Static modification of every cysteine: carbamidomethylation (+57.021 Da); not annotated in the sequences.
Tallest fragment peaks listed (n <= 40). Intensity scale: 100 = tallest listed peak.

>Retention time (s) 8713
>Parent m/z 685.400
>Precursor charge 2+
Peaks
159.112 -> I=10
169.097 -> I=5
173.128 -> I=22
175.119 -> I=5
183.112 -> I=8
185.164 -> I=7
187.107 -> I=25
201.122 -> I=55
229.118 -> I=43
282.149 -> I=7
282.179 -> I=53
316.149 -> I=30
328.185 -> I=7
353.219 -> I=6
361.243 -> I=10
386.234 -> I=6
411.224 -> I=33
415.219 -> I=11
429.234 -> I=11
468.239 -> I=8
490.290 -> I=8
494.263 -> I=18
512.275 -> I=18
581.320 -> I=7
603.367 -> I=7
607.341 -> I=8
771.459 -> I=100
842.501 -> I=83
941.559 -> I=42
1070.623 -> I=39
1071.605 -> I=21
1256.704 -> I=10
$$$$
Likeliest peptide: ISVEVAPALETIK
Estimated probability: 99%
Backbone bonds with an ion: 8 of 12; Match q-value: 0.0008; Measured neutral mass: 1368.785 Da; Residues the ladder does not order: V3-E4, P7-A8, T11-K13
Peak identities:
* 159.112 = SV-CO internal
* 169.097 = AP internal
* 173.128 = a2
* 183.112 = b2-H2O
* 187.107 = SV internal
* 201.122 = b2
* 229.118 = VE internal
* 282.179 = b3-H2O
* 316.149 = SVE internal
* 328.185 = VEV internal
* 353.219 = APAL internal
* 361.243 = y3
* 386.234 = y7++
* 411.224 = b4-H2O
* 415.219 = SVEV internal
* 429.234 = b4
* 490.290 = y4
* 581.320 = b6-H2O
* 603.367 = y5
* 771.459 = y7
* 842.501 = y8
* 941.559 = y9
* 1256.704 = y12

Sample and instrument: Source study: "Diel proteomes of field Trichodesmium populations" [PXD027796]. Recorded for this sample: organism: Trichodesmium; material: colonies of mixed morphology; setting: open ocean surface, subtropical Atlantic; extract: SDS protein extract, tryptic digest. enzyme=trypsin. These spectra were measured on Q Exactive HF.